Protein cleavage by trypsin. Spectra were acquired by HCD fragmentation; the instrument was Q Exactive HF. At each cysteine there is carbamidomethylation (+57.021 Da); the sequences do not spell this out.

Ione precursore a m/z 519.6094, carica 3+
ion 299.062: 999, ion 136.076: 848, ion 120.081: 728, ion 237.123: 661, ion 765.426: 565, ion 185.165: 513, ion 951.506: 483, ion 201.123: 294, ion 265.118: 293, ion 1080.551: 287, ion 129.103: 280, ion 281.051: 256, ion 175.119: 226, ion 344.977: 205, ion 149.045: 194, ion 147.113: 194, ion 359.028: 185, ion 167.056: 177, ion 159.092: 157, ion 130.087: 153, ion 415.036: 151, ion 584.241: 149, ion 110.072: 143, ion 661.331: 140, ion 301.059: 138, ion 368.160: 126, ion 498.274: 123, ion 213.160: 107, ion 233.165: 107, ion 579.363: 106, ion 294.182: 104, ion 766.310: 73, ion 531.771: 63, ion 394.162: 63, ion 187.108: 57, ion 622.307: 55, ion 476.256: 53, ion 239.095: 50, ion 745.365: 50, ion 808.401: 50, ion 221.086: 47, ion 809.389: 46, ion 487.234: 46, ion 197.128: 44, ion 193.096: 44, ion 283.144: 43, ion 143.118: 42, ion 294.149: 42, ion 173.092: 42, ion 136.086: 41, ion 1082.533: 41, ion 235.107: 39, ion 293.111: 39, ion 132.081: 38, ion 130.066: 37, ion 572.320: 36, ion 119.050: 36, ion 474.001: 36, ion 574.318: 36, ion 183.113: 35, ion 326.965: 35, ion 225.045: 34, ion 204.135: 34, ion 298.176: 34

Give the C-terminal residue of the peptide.
Residue: arginine (R).

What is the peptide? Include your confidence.
IVTYEWGEYLKR - 0.99

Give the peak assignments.
136.076 = imm. Y, 159.092 = imm. W, 175.119 = y1+, 185.165 = a2+, 213.160 = b2+, 394.162 = internal TYE, 476.256 = y7++, 531.771 = y8-H2O++, 579.363 = y4+, 622.307 = y9++, 765.426 = y6+, 951.506 = y7+, 1080.551 = y8+

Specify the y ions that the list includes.
y1, y4, y6, y7, y8 and y9.

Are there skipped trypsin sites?
Number missed: 1, directly after K11.

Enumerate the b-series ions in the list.
b2.